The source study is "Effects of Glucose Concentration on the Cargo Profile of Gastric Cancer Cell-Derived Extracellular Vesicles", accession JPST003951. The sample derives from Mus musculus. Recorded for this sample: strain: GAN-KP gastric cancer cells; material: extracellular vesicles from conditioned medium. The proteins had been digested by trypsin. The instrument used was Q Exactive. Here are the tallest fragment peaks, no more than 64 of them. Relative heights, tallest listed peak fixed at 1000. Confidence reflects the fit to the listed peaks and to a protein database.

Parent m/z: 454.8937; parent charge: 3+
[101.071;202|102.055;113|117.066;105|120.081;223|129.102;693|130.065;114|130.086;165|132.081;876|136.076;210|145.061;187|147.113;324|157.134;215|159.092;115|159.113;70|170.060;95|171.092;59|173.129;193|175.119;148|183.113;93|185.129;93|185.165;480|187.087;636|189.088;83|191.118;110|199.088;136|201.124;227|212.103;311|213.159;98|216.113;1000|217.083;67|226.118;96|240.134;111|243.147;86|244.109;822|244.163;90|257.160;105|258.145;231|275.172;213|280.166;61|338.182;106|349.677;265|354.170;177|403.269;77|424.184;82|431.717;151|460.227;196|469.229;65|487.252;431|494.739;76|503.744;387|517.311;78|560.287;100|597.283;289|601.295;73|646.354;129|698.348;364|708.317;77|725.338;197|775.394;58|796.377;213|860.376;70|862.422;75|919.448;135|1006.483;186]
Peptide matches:
  GWISGSEENKQK (confidence 0.99)
Calculated mass: 1361.6575 Da; Mass error: +1.3 ppm; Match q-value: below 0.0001; Protein match: Myoferlin (Myof, Q69ZN7); Organism: Mus musculus; Residues the ladder does not order: G1-W2
Peak labels:
| m/z | ion |
|---|---|
| 101.071 | imm Q |
| 102.055 | imm E |
| 129.102 | y1-H2O |
| 130.086 | y1-NH3 |
| 147.113 | y1 |
| 159.092 | imm W |
| 216.113 | a2 |
| 244.109 | b2 |
| 257.160 | y2-H2O |
| 258.145 | y2-NH3 |
| 275.172 | y2 |
| 403.269 | y3 |
| 431.717 | y7++ |
| 460.227 | y8++ |
| 494.739 | y9-H2O++ |
| 503.744 | y9++ |
| 517.311 | y4 |
| 560.287 | y10++ |
| 646.354 | y5 |
| 775.394 | y6 |
| 862.422 | y7 |
| 919.448 | y8 |
| 1006.483 | y9 |